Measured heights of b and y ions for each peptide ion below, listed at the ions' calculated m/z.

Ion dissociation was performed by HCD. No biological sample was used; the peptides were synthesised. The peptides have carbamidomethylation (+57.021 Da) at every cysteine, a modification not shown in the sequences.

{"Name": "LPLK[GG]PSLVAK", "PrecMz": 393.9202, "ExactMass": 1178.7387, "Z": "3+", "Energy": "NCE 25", "mz": [533.835, 614.387, 317.218, 307.697, 218.150, 517.334, 283.687, 211.144, 430.302, 147.113, 566.366, 428.766, 485.308, 856.525, 375.729, 750.451, 324.228, 863.535, 332.213, 159.113, 215.655, 432.271, 969.609], "intensity": [100, 87, 36, 29, 28, 24, 21, 20, 20, 19, 18, 14, 14, 8, 7, 7, 6, 4, 3, 2, 2, 2, 1], "annotation": ["y9++", "y6", "y3", "y6++", "y2", "y5", "b4++", "b2", "y4", "y1", "b4", "y7++", "y8++", "y7", "b6++", "b6", "b3", "b7", "b5++", "y3++", "y4++", "b7++", "y8"]}

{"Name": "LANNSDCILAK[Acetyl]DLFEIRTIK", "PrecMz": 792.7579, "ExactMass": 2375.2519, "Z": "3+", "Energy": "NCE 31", "mz": [744.943, 1134.652, 906.541, 185.128, 982.530, 1375.794, 881.500, 939.014, 1019.625, 688.401, 1304.757, 630.430, 759.472, 801.485, 1096.573, 1039.551, 1488.878, 517.346, 652.882, 1132.091, 299.171, 147.113, 510.316, 453.774, 413.214, 567.830, 260.197, 361.245, 615.273, 775.304, 888.388, 1601.963, 500.246, 1072.509, 1115.580, 1761.993, 315.719], "intensity": [100, 80, 77, 76, 76, 76, 68, 66, 63, 62, 55, 52, 52, 50, 50, 47, 45, 44, 31, 26, 24, 22, 15, 11, 10, 10, 8, 8, 8, 7, 7, 7, 3, 3, 3, 3, 2], "annotation": ["y12++", "y9", "y7", "b2", "y16++", "y11", "y14++", "y15++", "y8", "y11++", "y10", "y5", "y6", "y13++", "y18++", "y17++", "y12", "y4", "y10++", "y19++", "b3", "y1", "y8++", "y7++", "b4", "y9++", "y2", "y3", "b6", "b7", "b8", "y13", "b5", "b10", "b19++", "y14", "y5++"]}

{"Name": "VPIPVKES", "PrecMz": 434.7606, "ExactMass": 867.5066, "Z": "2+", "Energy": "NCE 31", "mz": [559.309, 197.128, 363.187, 280.158, 672.393, 385.226, 310.213, 462.256, 769.445, 407.265, 106.050], "intensity": [100, 39, 32, 12, 12, 8, 4, 4, 4, 2, 1], "annotation": ["y5", "b2", "y3", "y5++", "y6", "y7++", "b3", "y4", "y7", "b4", "y1"]}

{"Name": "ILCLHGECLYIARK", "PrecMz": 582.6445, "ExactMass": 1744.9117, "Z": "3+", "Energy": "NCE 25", "mz": [760.379, 816.921, 623.822, 680.364, 650.398, 227.175, 487.335, 374.251, 492.225, 555.292, 387.206, 983.444, 1096.528, 325.703, 548.768, 763.482, 147.113, 462.260, 630.299, 382.245, 637.349, 800.410, 823.413, 923.513, 1109.577, 1259.591], "intensity": [100, 40, 20, 18, 17, 15, 15, 8, 8, 8, 7, 7, 6, 4, 4, 4, 3, 3, 3, 2, 2, 2, 2, 2, 2, 2], "annotation": ["y12++", "y13++", "y10++", "y11++", "y5", "b2", "y4", "y3", "b8++", "y9++", "b3", "b8", "b9", "y5++", "b9++", "y6", "y1", "y7++", "b10++", "y6++", "b5", "b13++", "b7", "y7", "y9", "b10"]}

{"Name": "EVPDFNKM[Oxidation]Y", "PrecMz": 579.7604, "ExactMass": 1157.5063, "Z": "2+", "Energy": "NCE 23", "mz": [465.705, 930.403, 229.118, 571.254, 182.081, 718.323, 833.350, 329.117], "intensity": [100, 29, 8, 3, 2, 2, 2, 1], "annotation": ["y7++", "y7", "b2", "y4", "y1", "y5", "y6", "y2"]}

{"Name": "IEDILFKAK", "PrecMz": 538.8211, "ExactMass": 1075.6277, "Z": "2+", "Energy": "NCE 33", "mz": [834.508, 147.113, 963.551, 358.161, 606.397, 243.134, 493.313, 930.529, 346.245, 482.279, 719.481, 471.245, 218.150, 417.758], "intensity": [100, 83, 76, 62, 54, 48, 42, 37, 27, 25, 24, 17, 12, 4], "annotation": ["y7", "y1", "y8", "b3", "y5", "b2", "y4", "b8", "y3", "y8++", "y6", "b4", "y2", "y7++"]}

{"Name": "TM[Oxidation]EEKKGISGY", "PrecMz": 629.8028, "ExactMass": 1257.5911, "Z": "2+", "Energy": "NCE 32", "mz": [1010.515, 249.090, 182.081, 752.430, 579.279, 326.135, 239.103, 624.335, 881.473, 933.471, 510.755, 378.133, 467.239, 505.761, 539.266, 820.387, 507.176, 496.240, 763.365], "intensity": [100, 67, 65, 48, 46, 42, 38, 35, 33, 27, 21, 19, 12, 12, 10, 10, 8, 6, 6], "annotation": ["y9", "b2", "y1", "y7", "y10++", "y3", "y2", "y6", "y8", "b8", "b9++", "b3", "b8++", "y9++", "b10++", "b7", "b4", "y5", "b6"]}

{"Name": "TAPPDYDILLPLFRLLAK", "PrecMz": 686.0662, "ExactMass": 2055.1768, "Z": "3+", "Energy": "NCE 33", "mz": [957.624, 479.316, 942.553, 894.027, 1070.708, 173.092, 147.113, 747.488, 218.150, 860.572, 1183.792, 535.858, 845.501, 648.942, 787.987, 1296.877, 331.234, 444.318, 592.400, 600.419, 706.455, 270.145, 1411.904], "intensity": [100, 50, 27, 15, 14, 13, 12, 12, 10, 10, 8, 7, 5, 3, 3, 3, 2, 2, 2, 2, 2, 1, 1], "annotation": ["y8", "y8++", "y16++", "y15++", "y9", "b2", "y1", "y6", "y2", "y7", "y10", "y9++", "y14++", "y11++", "y13++", "y11", "y3", "y4", "y10++", "y5", "y12++", "b3", "y12"]}

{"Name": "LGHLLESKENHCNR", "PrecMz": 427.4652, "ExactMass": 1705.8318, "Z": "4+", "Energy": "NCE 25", "mz": [531.923, 348.826, 512.916, 522.736, 700.341, 308.172, 587.257, 643.799, 449.193, 421.256, 663.382, 415.172, 467.230, 350.651, 479.220, 293.629, 289.162, 534.340, 171.113, 429.535, 420.223, 175.119, 586.251, 829.337, 225.100, 319.815, 332.195, 504.280, 629.831], "intensity": [100, 62, 34, 27, 27, 23, 23, 22, 21, 15, 13, 10, 10, 8, 8, 7, 6, 6, 5, 5, 4, 3, 3, 3, 2, 2, 2, 2, 2], "annotation": ["y13+++", "y8+++", "y12+++", "y8++", "y11++", "b3", "y9++", "y10++", "y3", "b4", "b6", "y6++", "y11+++", "y5++", "y7++", "y4++", "y2", "b5", "b2", "y10+++", "b11+++", "y1", "y4", "y6", "y3++", "y7+++", "b6++", "b9++", "b11++"]}

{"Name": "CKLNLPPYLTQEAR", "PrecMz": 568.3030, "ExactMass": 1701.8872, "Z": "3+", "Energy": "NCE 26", "mz": [537.783, 977.505, 604.305, 629.344, 717.389, 363.702, 880.452, 503.257, 986.513, 412.228, 489.256, 493.760, 246.156, 516.260, 375.199, 726.397, 302.656, 550.302, 1074.558, 175.119, 359.198, 289.133, 315.176, 402.217, 600.826, 1099.597, 594.325], "intensity": [100, 69, 54, 50, 35, 24, 21, 17, 15, 12, 10, 10, 8, 7, 6, 6, 5, 5, 5, 3, 3, 2, 2, 2, 2, 2, 1], "annotation": ["y9++", "y8", "y5", "b5", "y6", "b6++", "y7", "y4", "b8", "b7++", "y8++", "b8++", "y2", "b4", "y3", "b6", "y5++", "b9++", "y9", "y1", "y6++", "b2", "b5++", "b3", "b10++", "b9", "y10++"]}

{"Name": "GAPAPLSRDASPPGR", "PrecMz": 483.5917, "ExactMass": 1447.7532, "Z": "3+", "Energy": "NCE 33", "mz": [576.810, 660.855, 612.328, 528.283, 471.741, 129.066, 175.119, 226.119, 426.246, 584.315, 329.193, 513.278, 213.627, 297.156, 699.342], "intensity": [100, 28, 27, 7, 5, 4, 4, 4, 4, 4, 2, 2, 1, 1, 1], "annotation": ["y11++", "y13++", "y12++", "y10++", "y9++", "b2", "y1", "b3", "y4", "y6", "y3", "y5", "y4++", "b4", "y7"]}

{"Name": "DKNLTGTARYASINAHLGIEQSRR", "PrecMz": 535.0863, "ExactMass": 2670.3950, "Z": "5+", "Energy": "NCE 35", "mz": [734.389, 479.775, 423.233, 700.707, 548.305, 175.119, 365.872, 640.845, 244.129, 583.823, 358.172, 273.659, 526.274, 427.565, 740.903, 776.421, 389.551, 471.256, 681.700, 772.084, 639.826, 697.387, 494.271, 572.304, 648.017, 696.367, 753.389, 338.180, 394.722, 465.260, 546.311, 624.338, 629.325, 675.353, 845.459, 857.953, 315.166, 418.252, 571.960, 596.309, 958.543, 517.950, 666.357, 942.490], "intensity": [100, 97, 73, 56, 38, 36, 36, 32, 27, 23, 17, 15, 13, 9, 9, 9, 8, 8, 8, 8, 5, 5, 4, 4, 4, 4, 4, 3, 3, 3, 3, 3, 3, 3, 3, 3, 2, 2, 2, 2, 2, 1, 1, 1], "annotation": ["y20+++", "y8++", "y7++", "y19+++", "y9++", "y1", "y9+++", "y11++", "b2", "y10++", "b3", "y4++", "b15+++", "y11+++", "y13++", "y14++", "y10+++", "b4", "y18+++", "y21+++", "b12++", "y12++", "y13+++", "b5", "y17+++", "b13++", "b14++", "y5++", "y6++", "y12+++", "y4", "y16+++", "b6", "y5", "y7", "y15++", "b6++", "y3", "b16+++", "b11++", "y8", "y14+++", "b19+++", "b18++"]}

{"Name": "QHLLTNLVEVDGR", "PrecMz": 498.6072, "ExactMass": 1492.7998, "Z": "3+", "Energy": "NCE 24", "mz": [575.278, 820.468, 674.347, 707.383, 446.236, 232.140, 410.737, 347.167, 175.119, 337.677, 354.195, 593.341, 787.431, 919.536, 460.272, 492.293, 524.793, 288.143, 379.209], "intensity": [100, 37, 28, 28, 23, 14, 14, 12, 5, 5, 4, 3, 3, 3, 2, 2, 2, 1, 1], "annotation": ["y5", "b7", "y6", "b6", "y4", "y2", "b7++", "y3", "y1", "y6++", "b6++", "b5", "y7", "b8", "b8++", "b4", "b9++", "y5++", "b3"]}

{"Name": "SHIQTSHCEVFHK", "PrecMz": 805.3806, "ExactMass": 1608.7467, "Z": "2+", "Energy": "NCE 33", "mz": [225.098, 338.182, 1144.520, 284.172, 1179.521, 1326.590, 693.335, 1272.579, 1385.663, 590.264, 1043.473, 466.241, 431.240, 1080.453, 732.328, 956.441, 819.382, 540.730, 147.113, 530.309, 567.289, 761.865], "intensity": [100, 51, 25, 23, 19, 19, 18, 17, 15, 14, 14, 12, 10, 9, 8, 8, 7, 6, 5, 5, 5, 4], "annotation": ["b2", "b3", "y9", "y2", "b10", "b11", "y11++", "y10", "y11", "b10++", "y8", "b4", "y3", "b9", "b12++", "y7", "y6", "b9++", "y1", "y4", "b5", "y12++"]}